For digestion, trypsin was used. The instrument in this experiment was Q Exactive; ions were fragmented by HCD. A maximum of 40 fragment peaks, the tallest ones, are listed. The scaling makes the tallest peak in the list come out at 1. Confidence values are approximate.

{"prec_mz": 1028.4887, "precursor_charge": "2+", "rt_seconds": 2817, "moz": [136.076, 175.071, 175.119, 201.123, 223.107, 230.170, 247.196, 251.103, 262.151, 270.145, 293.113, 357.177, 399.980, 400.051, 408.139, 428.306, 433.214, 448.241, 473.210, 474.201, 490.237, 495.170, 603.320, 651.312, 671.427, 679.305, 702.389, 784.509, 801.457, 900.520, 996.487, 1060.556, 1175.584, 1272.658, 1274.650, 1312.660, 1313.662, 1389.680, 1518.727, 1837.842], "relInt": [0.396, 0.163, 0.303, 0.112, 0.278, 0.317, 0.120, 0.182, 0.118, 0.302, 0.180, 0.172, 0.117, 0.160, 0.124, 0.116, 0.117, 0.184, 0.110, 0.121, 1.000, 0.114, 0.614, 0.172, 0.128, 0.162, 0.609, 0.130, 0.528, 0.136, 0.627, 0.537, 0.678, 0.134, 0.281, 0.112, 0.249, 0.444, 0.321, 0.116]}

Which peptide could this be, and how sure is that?
1. SSLSYEDVDC(cam)VVVIGGNSR | almost certain, 99%

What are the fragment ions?
y1 175.119 | y2 262.151 | y4 433.214 | y5 490.237 | y6 603.320 | y7 702.389 | y8 801.457 | y9 900.520 | y10 1060.556 | y11 1175.584 | y12 1274.650 | y13 1389.680 | y14 1518.727 | b2 175.071 | y5-NH3 473.210 | b3-H2O 270.145 | b4-H2O 357.177 | internal SL 201.123 | internal SY-CO 223.107 | internal SY 251.103 | internal YE 293.113 | internal YED 408.139 | internal VDC(cam)V 474.201 | internal SYED 495.170 | immonium Y 136.076

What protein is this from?
Macrophage mannose receptor 1 (Mrc1, D3ZD31), residues 1049 to 1067.

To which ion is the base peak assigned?
At m/z 490.237 the ion is y5, which denotes the last 5 residues (GGNSR), charge 1+.

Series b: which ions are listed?
b2.